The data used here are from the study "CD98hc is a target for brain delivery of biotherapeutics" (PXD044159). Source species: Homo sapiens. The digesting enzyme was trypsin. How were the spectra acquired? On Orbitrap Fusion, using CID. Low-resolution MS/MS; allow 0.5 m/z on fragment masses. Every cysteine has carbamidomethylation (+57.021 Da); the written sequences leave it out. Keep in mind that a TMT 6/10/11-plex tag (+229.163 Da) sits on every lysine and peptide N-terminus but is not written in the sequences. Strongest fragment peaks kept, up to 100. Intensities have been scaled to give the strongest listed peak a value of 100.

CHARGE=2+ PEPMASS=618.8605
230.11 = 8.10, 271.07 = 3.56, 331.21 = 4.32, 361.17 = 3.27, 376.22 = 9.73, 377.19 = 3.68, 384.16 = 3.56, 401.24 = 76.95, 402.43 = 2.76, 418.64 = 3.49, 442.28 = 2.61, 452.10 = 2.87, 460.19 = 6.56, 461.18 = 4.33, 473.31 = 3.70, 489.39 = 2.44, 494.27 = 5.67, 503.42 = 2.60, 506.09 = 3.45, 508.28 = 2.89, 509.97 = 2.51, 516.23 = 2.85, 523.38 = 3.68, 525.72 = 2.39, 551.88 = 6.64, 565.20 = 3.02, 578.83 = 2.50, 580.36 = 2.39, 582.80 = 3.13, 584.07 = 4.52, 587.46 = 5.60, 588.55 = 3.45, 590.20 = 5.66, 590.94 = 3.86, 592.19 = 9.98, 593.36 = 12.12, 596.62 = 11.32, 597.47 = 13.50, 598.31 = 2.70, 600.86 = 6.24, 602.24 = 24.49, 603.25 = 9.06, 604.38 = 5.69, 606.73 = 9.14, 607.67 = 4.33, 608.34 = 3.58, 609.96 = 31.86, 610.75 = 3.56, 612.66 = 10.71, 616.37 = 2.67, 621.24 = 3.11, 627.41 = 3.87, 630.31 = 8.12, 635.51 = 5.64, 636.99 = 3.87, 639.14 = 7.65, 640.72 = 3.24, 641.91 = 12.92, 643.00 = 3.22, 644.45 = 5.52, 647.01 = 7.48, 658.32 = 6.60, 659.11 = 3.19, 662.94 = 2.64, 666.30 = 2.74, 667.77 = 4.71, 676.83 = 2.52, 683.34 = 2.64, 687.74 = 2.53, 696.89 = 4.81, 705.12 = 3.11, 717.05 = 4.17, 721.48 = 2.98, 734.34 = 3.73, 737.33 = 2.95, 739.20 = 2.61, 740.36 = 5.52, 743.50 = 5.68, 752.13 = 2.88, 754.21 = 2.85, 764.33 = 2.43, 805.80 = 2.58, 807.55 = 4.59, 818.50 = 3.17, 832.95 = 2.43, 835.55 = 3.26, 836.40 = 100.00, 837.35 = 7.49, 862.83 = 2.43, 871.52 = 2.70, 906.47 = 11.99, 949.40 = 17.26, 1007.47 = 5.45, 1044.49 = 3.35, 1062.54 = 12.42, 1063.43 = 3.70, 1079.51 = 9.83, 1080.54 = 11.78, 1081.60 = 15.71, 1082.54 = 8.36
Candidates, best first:
- TYVQDILR, 99%
PTMs: only the fixed ones
Error: -1.0 ppm
Explained intensity: 40%
Organism: Homo sapiens
Neutral mass: 1235.706 Da
Stretches of unproven order: none
Interpreted peaks:
- b5+, 836.40
- y3+, 401.24
- parent-H2O++, 609.96
- b6+, 949.40
- b7+, 1062.54
- b3+, 593.36
- y7+, 906.47
- b5+ isotope, 837.35
- y6+, 743.50
- b2+, 494.27
- b1+, 331.21
- b7+ isotope, 1063.43
- y4+, 516.23
- y3+ isotope, 402.43